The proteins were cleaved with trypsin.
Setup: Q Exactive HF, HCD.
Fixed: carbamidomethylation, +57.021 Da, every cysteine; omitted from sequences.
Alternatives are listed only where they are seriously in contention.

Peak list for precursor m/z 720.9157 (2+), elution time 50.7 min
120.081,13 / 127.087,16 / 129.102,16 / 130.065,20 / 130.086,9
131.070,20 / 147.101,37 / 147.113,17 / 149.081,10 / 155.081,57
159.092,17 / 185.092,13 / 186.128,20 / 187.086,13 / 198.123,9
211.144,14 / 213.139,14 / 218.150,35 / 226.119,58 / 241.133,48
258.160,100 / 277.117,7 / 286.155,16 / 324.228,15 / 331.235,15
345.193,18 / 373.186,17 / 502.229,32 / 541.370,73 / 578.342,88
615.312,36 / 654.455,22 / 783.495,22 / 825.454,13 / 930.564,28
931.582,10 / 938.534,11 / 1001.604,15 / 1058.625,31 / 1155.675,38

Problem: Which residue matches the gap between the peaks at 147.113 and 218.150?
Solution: The gap comes to 71.037. The residue that fits is alanine (A), residue mass 71.037.

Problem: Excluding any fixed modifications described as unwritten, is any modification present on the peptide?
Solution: No modifications to list.

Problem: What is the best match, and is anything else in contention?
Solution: WVPGAFEIPLIAK - 0.99

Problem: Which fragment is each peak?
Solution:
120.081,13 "imm(F)" / 127.087,16 "internal-PG-CO" / 129.102,16 "y1-H2O" / 130.065,20 "unknown" / 130.086,9 "y1-NH3"
131.070,20 "unknown" / 147.101,37 "unknown" / 147.113,17 "y1" / 149.081,10 "unknown" / 155.081,57 "internal-PG"
159.092,17 "imm(W)" / 185.092,13 "unknown" / 186.128,20 "unknown" / 187.086,13 "unknown" / 198.123,9 "unknown"
211.144,14 "internal-IP" / 213.139,14 "unknown" / 218.150,35 "y2" / 226.119,58 "internal-PGA" / 241.133,48 "unknown"
258.160,100 "a2" / 277.117,7 "internal-FE" / 286.155,16 "b2" / 324.228,15 "internal-IPL" / 331.235,15 "y3"
345.193,18 "unknown" / 373.186,17 "internal-PGAF" / 502.229,32 "internal-PGAFE" / 541.370,73 "y5" / 578.342,88 "y11^2"
615.312,36 "internal-PGAFEI" / 654.455,22 "y6" / 783.495,22 "y7" / 825.454,13 "unknown" / 930.564,28 "y8"
931.582,10 "unknown" / 938.534,11 "unknown" / 1001.604,15 "y9" / 1058.625,31 "y10" / 1155.675,38 "y11"

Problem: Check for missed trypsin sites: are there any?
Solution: No missed cleavages.